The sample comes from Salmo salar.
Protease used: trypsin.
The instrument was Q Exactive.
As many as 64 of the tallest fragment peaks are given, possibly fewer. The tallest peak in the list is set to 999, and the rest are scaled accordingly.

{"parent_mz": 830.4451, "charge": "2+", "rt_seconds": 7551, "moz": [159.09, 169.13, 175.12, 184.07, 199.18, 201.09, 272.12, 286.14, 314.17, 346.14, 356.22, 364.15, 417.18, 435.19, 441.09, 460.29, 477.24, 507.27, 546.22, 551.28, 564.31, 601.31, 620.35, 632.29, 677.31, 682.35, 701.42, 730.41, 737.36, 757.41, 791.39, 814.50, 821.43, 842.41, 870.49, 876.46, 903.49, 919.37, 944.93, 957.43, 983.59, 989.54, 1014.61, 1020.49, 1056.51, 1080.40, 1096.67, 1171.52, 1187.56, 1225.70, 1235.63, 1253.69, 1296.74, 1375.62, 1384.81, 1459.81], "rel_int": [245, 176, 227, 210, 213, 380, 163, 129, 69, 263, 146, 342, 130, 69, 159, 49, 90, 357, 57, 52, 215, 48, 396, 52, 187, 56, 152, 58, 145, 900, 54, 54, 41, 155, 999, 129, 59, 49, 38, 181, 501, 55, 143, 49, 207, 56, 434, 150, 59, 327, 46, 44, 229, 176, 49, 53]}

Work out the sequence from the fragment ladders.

For the precursor at m/z 830.4451 in charge state 2+, the neutral mass is 1658.876 Da.

The y-ion series, read from the C-terminus, with a start of 19.018 (water plus a proton):
y1 175.12: +156.10 = R
y ion 507.27: +332.15 = an open gap
y ion 620.35: +113.08 = L/I
y ion 757.41: +137.06 = H
y ion 870.49: +113.08 = L/I
y ion 983.59: +113.10 = L/I
y ion 1096.67: +113.08 = L/I
y ion 1225.70: +129.03 = E
y ion 1296.74: +71.04 = A
y ion 1459.81: +163.07 = Y
The gap from the last y ion to the whole peptide (MH+) is 200.07, which corresponds to a gap that may be A + E (this step gives no order)

Starting from a proton (1.007), the b series reads from the N-terminus:
b2 201.09: +200.08 = a gap that may be A + E (this step gives no order)
b3 364.15: +163.06 = Y
b4 435.19: +71.04 = A
b6 677.31: +242.12 = a gap that may be E + L/I, or K + N, or N + Q (this step gives no order)
b8 903.49: +226.18 = a gap consistent with L/I + L/I

Result: [200.08]YAELLLHL[332.15]R, incomplete where a mass is shown. Any L could be I.

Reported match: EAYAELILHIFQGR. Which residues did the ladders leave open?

200.08 Da is EA, whose residues add up to 200.080.
332.15 Da is FQG, whose residues add up to 332.148.
Total: 1658.878 Da calculated, 1658.876 Da from the precursor.

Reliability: 99%
Marked peaks: {"175.12": "y(1)", "201.09": "b(2)", "314.17": "int. AEL", "346.14": "b(3)-H2O", "356.22": "int. ELI", "364.15": "b(3)", "417.18": "b(4)-H2O", "435.19": "b(4)", "507.27": "y(4)", "546.22": "b(5)-H2O", "620.35": "y(5)", "677.31": "b(6)", "730.41": "y(12)++", "757.41": "y(6)", "821.43": "precursor-H2O++", "870.49": "y(7)", "903.49": "b(8)", "983.59": "y(8)", "1096.67": "y(9)", "1225.70": "y(10)", "1296.74": "y(11)", "1459.81": "y(12)"}